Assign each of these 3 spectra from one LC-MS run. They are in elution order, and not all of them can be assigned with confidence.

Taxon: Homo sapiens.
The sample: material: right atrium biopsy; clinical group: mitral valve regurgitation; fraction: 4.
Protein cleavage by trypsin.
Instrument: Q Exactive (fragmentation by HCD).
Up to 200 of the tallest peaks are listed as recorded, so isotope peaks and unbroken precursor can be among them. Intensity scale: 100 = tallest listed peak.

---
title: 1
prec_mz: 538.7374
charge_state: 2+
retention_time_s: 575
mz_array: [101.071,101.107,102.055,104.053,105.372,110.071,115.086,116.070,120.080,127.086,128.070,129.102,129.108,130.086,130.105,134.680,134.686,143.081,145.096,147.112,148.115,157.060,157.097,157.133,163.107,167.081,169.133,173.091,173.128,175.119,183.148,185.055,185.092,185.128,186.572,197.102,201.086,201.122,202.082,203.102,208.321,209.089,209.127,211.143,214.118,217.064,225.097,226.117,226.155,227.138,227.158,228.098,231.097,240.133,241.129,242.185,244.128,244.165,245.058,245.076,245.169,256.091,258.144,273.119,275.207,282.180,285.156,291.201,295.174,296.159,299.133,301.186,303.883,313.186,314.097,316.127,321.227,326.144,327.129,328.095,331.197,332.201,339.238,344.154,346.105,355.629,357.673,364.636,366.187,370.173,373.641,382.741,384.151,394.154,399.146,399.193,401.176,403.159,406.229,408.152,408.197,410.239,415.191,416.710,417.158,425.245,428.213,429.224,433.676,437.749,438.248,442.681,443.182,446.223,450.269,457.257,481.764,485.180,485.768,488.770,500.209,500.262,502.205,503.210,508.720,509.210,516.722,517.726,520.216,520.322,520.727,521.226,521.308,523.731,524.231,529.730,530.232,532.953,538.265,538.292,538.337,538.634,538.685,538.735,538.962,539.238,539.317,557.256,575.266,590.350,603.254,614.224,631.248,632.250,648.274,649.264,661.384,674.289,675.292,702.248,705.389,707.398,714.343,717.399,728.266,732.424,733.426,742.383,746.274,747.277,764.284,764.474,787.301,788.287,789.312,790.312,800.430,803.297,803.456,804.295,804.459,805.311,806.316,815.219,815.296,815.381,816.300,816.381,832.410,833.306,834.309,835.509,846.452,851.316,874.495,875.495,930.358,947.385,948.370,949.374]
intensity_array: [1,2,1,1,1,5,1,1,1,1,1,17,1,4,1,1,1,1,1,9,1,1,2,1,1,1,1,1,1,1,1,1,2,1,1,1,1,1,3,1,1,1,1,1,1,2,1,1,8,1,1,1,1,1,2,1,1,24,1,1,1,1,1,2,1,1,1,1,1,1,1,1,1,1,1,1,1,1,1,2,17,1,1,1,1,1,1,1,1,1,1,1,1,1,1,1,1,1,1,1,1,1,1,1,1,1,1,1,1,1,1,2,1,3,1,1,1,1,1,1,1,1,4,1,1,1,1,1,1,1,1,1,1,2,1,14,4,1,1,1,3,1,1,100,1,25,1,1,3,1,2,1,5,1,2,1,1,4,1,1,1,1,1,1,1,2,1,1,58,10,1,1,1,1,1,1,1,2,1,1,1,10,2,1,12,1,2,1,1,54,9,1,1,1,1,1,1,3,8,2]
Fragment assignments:
y(1)	147.11
y(2)	244.17
y(3)	331.20
y(4)	446.22
y(5)	575.27
y(6)²⁺	366.19
y(7)	832.41
y(7)²⁺	416.71
b(2)	245.06
b(3)	346.11
b(4)	502.21
b(5)	631.25
b(5)²⁺	316.13
b(6)	746.27
b(6)²⁺	373.64
b(7)	833.31
b(7)²⁺	417.16
b(8)	930.36
y(1)-H2O	129.10
y(1)-NH3	130.09
y(2)-H2O	226.16
y(2)-NH3	227.14
y(3)-H2O	313.19
y(4)-H2O	428.21
y(5)-H2O	557.26
y(6)-NH3	714.34
y(6)-NH3²⁺	357.67
y(7)-NH3	815.38
y(7)-NH3²⁺	408.20
b(3)-H2O	328.10
b(4)-NH3	485.18
b(5)-NH3	614.22
b(6)-H2O	728.27
b(6)-H2O²⁺	364.64
b(7)-H2O	815.30
b(7)-H2O²⁺	408.15
a(2)	217.06
a(5)	603.25
a(7)	805.31
precursor-H2O²⁺	529.73
precursor²⁺	538.74
int(SP-CO)	157.10
int(SP-H2O)	167.08
int(SP)	185.09
int(TT)	203.10
int(ED)	245.08
int(RED)	401.18
Imm-K	101.11
Imm-E	102.06
y(1)-H2O isotope	130.11
y(1) isotope	148.12
y(2)-H2O isotope	227.16
y(2) isotope	245.17
y(3) isotope	332.20
b(4) isotope	503.21
precursor-H2O²⁺ isotope	530.23
precursor²⁺ isotope	539.24
b(5) isotope	632.25
b(6) isotope	747.28
a(7) isotope	806.32
b(7)-H2O isotope	816.30
y(7)-NH3 isotope	816.38
b(7) isotope	834.31
Proposed peptide: C[Pyro-carbamidomethyl]TTREDSPK
Confidence: favoured, 75%

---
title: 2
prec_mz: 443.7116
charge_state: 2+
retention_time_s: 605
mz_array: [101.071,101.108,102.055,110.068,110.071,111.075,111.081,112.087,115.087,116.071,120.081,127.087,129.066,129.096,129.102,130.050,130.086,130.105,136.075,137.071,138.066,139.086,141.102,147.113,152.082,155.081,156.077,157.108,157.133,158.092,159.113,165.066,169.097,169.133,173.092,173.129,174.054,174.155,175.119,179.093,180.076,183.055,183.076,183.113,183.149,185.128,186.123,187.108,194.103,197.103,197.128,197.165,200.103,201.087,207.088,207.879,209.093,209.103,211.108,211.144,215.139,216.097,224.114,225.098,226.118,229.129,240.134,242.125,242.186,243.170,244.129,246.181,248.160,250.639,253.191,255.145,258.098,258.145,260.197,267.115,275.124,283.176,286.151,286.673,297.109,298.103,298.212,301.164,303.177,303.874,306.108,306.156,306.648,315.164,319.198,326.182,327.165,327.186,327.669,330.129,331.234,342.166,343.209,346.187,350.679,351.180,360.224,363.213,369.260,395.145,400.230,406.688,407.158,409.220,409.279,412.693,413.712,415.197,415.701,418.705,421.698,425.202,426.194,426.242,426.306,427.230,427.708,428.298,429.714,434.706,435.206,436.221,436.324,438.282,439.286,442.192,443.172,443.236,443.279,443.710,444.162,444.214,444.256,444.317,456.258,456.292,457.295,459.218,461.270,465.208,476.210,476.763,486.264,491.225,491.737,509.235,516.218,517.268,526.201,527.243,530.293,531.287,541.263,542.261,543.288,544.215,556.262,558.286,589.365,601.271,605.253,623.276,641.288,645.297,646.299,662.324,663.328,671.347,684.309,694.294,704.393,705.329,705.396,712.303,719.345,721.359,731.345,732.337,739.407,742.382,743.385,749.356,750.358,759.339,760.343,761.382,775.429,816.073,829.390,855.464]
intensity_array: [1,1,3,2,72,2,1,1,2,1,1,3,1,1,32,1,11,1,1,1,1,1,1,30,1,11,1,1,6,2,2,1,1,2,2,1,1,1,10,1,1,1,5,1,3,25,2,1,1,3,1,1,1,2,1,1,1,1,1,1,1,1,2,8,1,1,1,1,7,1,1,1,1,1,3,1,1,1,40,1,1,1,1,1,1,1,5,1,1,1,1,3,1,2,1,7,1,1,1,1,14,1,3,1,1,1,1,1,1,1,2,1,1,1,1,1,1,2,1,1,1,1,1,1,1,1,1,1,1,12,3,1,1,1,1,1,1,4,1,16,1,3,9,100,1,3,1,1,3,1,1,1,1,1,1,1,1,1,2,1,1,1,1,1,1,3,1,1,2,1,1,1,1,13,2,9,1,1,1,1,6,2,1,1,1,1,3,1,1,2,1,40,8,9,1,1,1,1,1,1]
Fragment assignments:
y(1)	175.12
y(3)	343.21
y(5)	662.32
y(6)	749.36
b(2)	225.10
b(4)	544.22
b(6)	712.30
y(1)-H2O	157.11
y(1)-NH3	158.09
y(2)-NH3	229.13
y(3)-NH3	326.18
y(4)-H2O	426.24
y(4)-NH3	427.23
y(5)-NH3	645.30
y(6)-H2O	731.35
y(6)-NH3	732.34
b(2)-H2O	207.09
b(4)-H2O	526.20
b(6)-H2O	694.29
a(2)	197.10
a(4)	516.22
a(6)	684.31
precursor-H2O²⁺	434.71
precursor²⁺	443.71
int(SW[Dioxidation]T)	407.16
Imm-H	110.07
Imm-R-NH3	112.09
Imm-H isotope	111.08
y(3)-NH3 isotope	327.19
precursor-H2O²⁺ isotope	435.21
precursor²⁺ isotope	444.21
y(5)-NH3 isotope	646.30
y(5) isotope	663.33
y(6) isotope	750.36
Proposed peptide: HSW[Dioxidation]TPAR
Confidence: probable, 90%
Mods: dioxidation on W3
Bond coverage: 4 of 6

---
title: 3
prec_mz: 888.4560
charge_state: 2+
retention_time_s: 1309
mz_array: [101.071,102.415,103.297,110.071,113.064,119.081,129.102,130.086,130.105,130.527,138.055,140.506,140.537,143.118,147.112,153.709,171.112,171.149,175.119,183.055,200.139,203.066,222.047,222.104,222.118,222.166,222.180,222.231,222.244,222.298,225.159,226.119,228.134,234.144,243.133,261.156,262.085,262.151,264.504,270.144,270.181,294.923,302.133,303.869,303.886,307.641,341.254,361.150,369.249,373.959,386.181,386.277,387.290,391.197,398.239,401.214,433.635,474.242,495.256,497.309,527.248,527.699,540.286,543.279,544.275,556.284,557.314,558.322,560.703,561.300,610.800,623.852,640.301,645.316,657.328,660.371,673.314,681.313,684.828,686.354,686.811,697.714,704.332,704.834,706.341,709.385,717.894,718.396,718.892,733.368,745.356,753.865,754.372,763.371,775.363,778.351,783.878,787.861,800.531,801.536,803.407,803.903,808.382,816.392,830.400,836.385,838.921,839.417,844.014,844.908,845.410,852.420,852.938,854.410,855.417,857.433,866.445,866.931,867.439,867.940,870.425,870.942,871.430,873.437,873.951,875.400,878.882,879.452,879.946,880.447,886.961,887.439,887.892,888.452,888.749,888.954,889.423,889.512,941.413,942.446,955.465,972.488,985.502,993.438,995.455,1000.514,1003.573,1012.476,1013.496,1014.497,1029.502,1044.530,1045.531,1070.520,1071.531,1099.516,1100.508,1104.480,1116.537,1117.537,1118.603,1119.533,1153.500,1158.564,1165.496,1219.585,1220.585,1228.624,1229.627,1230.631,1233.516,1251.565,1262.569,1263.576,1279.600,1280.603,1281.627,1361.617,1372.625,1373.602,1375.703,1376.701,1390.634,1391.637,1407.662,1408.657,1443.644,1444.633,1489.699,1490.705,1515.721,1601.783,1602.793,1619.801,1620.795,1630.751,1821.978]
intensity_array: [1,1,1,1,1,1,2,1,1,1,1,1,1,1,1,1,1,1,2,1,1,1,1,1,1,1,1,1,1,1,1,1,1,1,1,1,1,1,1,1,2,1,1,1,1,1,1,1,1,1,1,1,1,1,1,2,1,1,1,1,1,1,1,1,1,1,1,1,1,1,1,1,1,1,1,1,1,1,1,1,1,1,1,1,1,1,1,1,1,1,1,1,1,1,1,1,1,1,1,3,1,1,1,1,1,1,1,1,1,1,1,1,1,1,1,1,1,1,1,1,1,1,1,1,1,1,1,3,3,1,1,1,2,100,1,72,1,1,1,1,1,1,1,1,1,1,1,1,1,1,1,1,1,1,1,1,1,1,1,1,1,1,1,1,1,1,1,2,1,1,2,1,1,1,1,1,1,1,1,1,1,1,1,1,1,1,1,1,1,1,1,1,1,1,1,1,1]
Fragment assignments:
y(1)	175.12
y(3)	401.21
y(4)	557.31
y(5)	686.35
y(8)	972.49
y(9)	1029.50
y(10)	1116.54
y(11)	1279.60
y(11)²⁺	640.30
y(12)	1407.66
y(12)²⁺	704.33
y(13)²⁺	753.87
y(14)²⁺	803.41
y(15)²⁺	838.92
b(2)	171.11
b(3)	270.18
b(4)	369.25
b(5)	497.31
b(6)	660.37
b(12)	1219.59
b(13)	1375.70
b(15)	1601.78
y(4)-NH3	540.29
y(7)-NH3	854.41
y(8)-NH3	955.47
y(9)-NH3	1012.48
y(10)-NH3	1099.52
y(11)-NH3	1262.57
y(12)-NH3	1390.63
y(13)-NH3	1489.70
y(13)-NH3²⁺	745.36
y(15)-NH3²⁺	830.40
a(2)	143.12
a(4)	341.25
precursor-H2O²⁺	879.45
precursor²⁺	888.45
int(VQ-CO)	200.14
int(VQ)	228.13
int(VQY)	391.20
int(AVVQ)	398.24
Imm-Q	101.07
y(4) isotope	558.32
y(12)²⁺ isotope	704.83
y(13)²⁺ isotope	754.37
y(14)²⁺ isotope	803.90
y(15)²⁺ isotope	839.42
y(7)-NH3 isotope	855.42
precursor-H2O²⁺ isotope	879.95
precursor-H2O²⁺ 2nd isotope	880.45
precursor²⁺ isotope	888.95
y(10) isotope	1117.54
y(11)-NH3 isotope	1263.58
y(11) isotope	1280.60
b(13) isotope	1376.70
y(12)-NH3 isotope	1391.64
y(12) isotope	1408.66
y(13)-NH3 isotope	1490.71
b(15) isotope	1602.79
Proposed peptide: VAVVQYSGTGQQ[Deamidated]RPER
Confidence: favoured, 75%
Competing matches: VAVVQYSGTGQ[Deamidated]QRPER [outside chance, 20%]
From protein: Collagen alpha-1(VI) chain (COL6A1, P12109)